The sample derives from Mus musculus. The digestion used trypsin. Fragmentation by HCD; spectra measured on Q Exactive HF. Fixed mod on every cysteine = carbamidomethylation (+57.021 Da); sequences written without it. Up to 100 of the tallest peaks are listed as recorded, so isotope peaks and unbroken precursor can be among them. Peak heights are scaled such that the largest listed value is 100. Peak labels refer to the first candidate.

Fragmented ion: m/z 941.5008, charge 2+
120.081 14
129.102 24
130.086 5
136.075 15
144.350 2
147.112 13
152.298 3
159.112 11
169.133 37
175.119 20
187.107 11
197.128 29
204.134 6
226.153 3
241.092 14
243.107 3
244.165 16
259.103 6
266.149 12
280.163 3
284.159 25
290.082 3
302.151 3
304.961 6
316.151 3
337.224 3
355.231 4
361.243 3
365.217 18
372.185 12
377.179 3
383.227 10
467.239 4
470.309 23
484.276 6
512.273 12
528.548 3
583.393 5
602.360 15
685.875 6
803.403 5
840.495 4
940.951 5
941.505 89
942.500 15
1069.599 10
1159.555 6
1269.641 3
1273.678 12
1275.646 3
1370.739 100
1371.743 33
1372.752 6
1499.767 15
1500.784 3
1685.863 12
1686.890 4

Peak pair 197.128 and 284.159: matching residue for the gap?
Difference 87.031, in line with serine (S) (residue mass 87.032).

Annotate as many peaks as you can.
imm F 120.081
internal-VS-CO 159.112
a2 169.133
y1 175.119
internal-VS 187.107
b2 197.128
b3-H2O 266.149
b3 284.159
internal-PGF 302.151
internal-SVE 316.151
a4 355.231
b4-H2O 365.217
internal-FQT 377.179
b4 383.227
y4 470.309
a5 484.276
b5 512.273
y5 583.393
y12++ 685.875
y7 840.495
precursor++ 941.505
y9 1069.599
y11 1273.678
y12 1370.739
y12 13C 1371.743
y12 13C2 1372.752
y13 1499.767
y15 1685.863

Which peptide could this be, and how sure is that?
PVSVEPGFQTQEIPVVR
Assignment confidence: very strong
Competing matches: n/a

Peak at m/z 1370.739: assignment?
The peak at m/z 1370.739 comes from y12, that is, the last 12 residues (PGFQTQEIPVVR), charge 1+.

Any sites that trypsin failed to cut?
Zero missed sites.

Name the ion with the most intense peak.
mz=1370.739; ion=y12; description=the last 12 residues (PGFQTQEIPVVR), charge 1+

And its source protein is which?
Protein TASOR 2 (Tasor2, Q5DTT3), residues 1639 to 1655.